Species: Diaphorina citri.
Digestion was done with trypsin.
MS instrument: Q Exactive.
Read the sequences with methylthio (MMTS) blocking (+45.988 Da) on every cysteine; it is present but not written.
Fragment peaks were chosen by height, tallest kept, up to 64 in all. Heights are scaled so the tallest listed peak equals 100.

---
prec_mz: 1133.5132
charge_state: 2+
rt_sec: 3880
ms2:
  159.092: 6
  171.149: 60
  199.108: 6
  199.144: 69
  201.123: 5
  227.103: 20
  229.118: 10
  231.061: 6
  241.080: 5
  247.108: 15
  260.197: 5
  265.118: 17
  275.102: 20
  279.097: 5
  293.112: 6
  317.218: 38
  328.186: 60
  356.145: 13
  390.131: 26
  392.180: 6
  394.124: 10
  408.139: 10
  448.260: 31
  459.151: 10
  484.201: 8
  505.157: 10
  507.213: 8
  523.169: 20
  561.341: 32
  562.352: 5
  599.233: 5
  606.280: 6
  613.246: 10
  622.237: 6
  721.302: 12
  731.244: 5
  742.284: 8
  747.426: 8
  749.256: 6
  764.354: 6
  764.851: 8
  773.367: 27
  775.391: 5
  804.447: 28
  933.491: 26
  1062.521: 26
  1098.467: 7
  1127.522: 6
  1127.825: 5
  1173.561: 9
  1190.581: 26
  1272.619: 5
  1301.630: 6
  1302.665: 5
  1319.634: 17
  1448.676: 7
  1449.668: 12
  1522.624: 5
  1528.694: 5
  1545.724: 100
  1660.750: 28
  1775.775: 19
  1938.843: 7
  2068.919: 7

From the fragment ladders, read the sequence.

The precursor has m/z 1133.5132 and charge 2+, which gives a neutral mass of 2265.012 Da.

Stepping through the y ions from the C-terminus, beginning from water plus a proton (19.018):
y2 260.197: +241.179 = tentatively K + L/I, order unknown
y3 317.218: +57.021 = G
y4 448.260: +131.042 = M
y5 561.341: +113.081 = L/I
y6 747.426: +186.085 = W
y7 804.447: +57.021 = G
y8 933.491: +129.044 = E
y9 1062.521: +129.030 = E
y10 1190.581: +128.060 = Q
y11 1319.634: +129.053 = E
y12 1448.676: +129.042 = E
y13 1545.724: +97.048 = P
y14 1660.750: +115.026 = D
y15 1775.775: +115.025 = D
y16 1938.843: +163.068 = Y
From the final y ion to the whole peptide (MH+): 327.18 = a gap of unknown composition

Series: b; read from: N-terminus; start: a proton (1.007):
b2 199.144: +198.137 = possibly V + V
b3 328.186: +129.042 = E
b5 606.280: +278.094 = tentatively D + Y, or F + M, or M + M(+15.99), order unknown
b6 721.302: +115.022 = D

Putting the steps together: (198.137 Da)EYDDPEEQEEGWLMG(241.179 Da). This is not a full sequence. Leu and Ile weigh the same, so both are written L.

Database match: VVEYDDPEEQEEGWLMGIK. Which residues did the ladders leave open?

Gap 198.137 -> VV (198.137)
Gap 241.179 -> IK (241.179)
Its calculated mass is 2265.015 Da, and the precursor gives 2265.012.

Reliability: 99%
Fragment annotation: 159.092 -> immonium W; 171.149 -> a2; 199.108 -> PE-CO internal; 199.144 -> b2; 201.123 -> VE-CO internal; 227.103 -> PE internal; 229.118 -> VE internal; 231.061 -> DD internal; 260.197 -> y2; 265.118 -> EY-CO internal; 275.102 -> EY-H2O internal; 279.097 -> YD internal; 293.112 -> EY internal; 317.218 -> y3; 328.186 -> b3; 356.145 -> PEE internal; 390.131 -> EYD-H2O internal; 392.180 -> VEY internal; 394.124 -> YDD internal; 408.139 -> EYD internal; 448.260 -> y4; 484.201 -> PEEQ internal; 523.169 -> EYDD internal; 561.341 -> y5; 606.280 -> b5; 613.246 -> PEEQE internal; 721.302 -> b6; 742.284 -> PEEQEE internal; 747.426 -> y6; 764.354 -> y13-H2O^2; 764.851 -> y13-NH3^2; 773.367 -> y13^2; 804.447 -> y7; 933.491 -> y8; 1062.521 -> y9; 1173.561 -> y10-NH3; 1190.581 -> y10; 1301.630 -> y11-H2O; 1319.634 -> y11; 1448.676 -> y12; 1528.694 -> y13-NH3; 1545.724 -> y13; 1660.750 -> y14; 1775.775 -> y15; 1938.843 -> y16